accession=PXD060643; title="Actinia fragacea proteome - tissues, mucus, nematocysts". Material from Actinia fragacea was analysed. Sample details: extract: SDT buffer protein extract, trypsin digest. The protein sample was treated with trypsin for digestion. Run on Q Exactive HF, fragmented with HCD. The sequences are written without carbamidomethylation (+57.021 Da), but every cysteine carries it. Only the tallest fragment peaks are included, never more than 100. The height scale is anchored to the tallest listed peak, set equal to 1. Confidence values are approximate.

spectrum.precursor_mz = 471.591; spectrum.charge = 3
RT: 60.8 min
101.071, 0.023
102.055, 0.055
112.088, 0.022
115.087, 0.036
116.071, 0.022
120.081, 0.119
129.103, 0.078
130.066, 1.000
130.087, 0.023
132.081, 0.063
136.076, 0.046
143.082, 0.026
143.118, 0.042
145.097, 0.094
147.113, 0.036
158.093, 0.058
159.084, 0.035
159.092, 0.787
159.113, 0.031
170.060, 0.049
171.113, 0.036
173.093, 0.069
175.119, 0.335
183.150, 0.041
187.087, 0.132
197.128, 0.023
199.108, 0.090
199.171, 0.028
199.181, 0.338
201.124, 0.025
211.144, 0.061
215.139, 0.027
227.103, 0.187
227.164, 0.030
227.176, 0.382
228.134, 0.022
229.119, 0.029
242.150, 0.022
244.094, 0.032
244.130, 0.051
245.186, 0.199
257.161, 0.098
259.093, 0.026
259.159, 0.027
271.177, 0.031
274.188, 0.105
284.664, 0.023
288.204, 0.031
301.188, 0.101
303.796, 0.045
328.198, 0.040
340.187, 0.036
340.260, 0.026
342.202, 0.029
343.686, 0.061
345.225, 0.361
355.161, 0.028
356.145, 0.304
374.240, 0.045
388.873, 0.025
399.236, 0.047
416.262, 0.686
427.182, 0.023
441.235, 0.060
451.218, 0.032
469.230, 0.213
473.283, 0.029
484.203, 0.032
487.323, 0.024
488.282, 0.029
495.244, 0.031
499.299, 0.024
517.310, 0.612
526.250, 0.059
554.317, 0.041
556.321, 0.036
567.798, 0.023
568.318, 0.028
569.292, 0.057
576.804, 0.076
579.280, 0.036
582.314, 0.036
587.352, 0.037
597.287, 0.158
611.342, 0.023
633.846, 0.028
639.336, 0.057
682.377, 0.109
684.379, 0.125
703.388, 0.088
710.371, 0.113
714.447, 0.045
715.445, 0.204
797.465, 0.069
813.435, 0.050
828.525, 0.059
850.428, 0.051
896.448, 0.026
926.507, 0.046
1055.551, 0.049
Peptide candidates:
  LPEELGAWTAAVR | 99%
Molecular formula: C64H101N17O19 | Bonds covered: 11 of 12 | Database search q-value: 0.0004 | Termini: one end was not made by the enzyme
Ion assignments:
m/z 175.119: y1
m/z 274.188: y2
m/z 345.225: y3
m/z 416.262: y4
m/z 517.310: y5
m/z 259.159: y5(2+)
m/z 703.388: y6
m/z 211.144: b2
m/z 340.187: b3
m/z 469.230: b4
m/z 582.314: b5
m/z 639.336: b6
m/z 710.371: b7
m/z 896.448: b8
m/z 158.093: y1-17
m/z 257.161: y2-17
m/z 328.198: y3-17
m/z 399.236: y4-17
m/z 499.299: y5-18
m/z 343.686: y6-17(2+)
m/z 813.435: y8-18
m/z 451.218: b4-18
m/z 183.150: a2
m/z 441.235: a4
m/z 554.317: a5
m/z 611.342: a6
m/z 682.377: a7
m/z 115.087: int AA-28
m/z 143.082: int AA
m/z 143.118: int LG-28
m/z 145.097: int TA-28
m/z 171.113: int LG
m/z 173.093: int TA
m/z 199.108: int PE-28
m/z 227.103: int PE
m/z 242.150: int LGA
m/z 244.130: int TAA
m/z 259.093: int EE
m/z 356.145: int PEE
m/z 526.250: int PEELG
m/z 597.287: int PEELGA
m/z 102.055: imm(E)
m/z 112.088: imm(R-17)
m/z 159.092: imm(W)